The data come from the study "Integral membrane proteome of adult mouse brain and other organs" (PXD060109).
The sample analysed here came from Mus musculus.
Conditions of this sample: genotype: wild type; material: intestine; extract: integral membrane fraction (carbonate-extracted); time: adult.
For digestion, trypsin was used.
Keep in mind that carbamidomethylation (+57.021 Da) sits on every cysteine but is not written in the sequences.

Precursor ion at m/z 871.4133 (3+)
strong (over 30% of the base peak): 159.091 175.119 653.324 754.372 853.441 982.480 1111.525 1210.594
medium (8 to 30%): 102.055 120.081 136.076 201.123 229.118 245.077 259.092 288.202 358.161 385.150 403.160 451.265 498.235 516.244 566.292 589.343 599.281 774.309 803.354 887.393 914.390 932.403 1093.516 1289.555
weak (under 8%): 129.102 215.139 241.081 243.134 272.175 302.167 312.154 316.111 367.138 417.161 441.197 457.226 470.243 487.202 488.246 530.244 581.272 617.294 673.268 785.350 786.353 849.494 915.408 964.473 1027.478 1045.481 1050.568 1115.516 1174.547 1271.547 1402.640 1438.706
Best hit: ESWLTGEEIEDIVEEVTSDYIR
Conf.: 0.99
Mods: none
Formula: C114H174N26O44
Calculated monoisotopic mass: 2611.2177 Da
Precursor mass error: +0.1 ppm
Intensity explained: 86%
Bond coverage: 18 of 21
Source protein: Ras GTPase-activating-like protein IQGAP2 (Iqgap2, Q3UQ44)
Location: 632-653
Protein's organism: Mus musculus
Assigned peaks:
102.055  a1
136.076  immonium Y
159.091  immonium W
175.119  y1
201.123  internal VT
215.139  internal LT
229.118  internal DI
241.081  internal EE-H2O
243.134  internal EI
245.077  internal ED
259.092  internal EE
288.202  y2
316.111  internal GEE
358.161  internal IED
385.150  b3-H2O
403.160  b3
417.161  internal TGEE
451.265  y3
457.226  internal EDIV
487.202  internal EIED
488.246  a4
498.235  b4-H2O
516.244  b4
566.292  y4
599.281  b5-H2O
617.294  b5
653.324  y5
754.372  y6
785.350  b7-H2O
803.354  b7
853.441  y7
914.390  b8-H2O
932.403  b8
964.473  y8-H2O
982.480  y8
1027.478  b9-H2O
1045.481  b9
1093.516  y9-H2O
1111.525  y9
1210.594  y10
1271.547  b11-H2O
1289.555  b11
1402.640  b12
1438.706  y12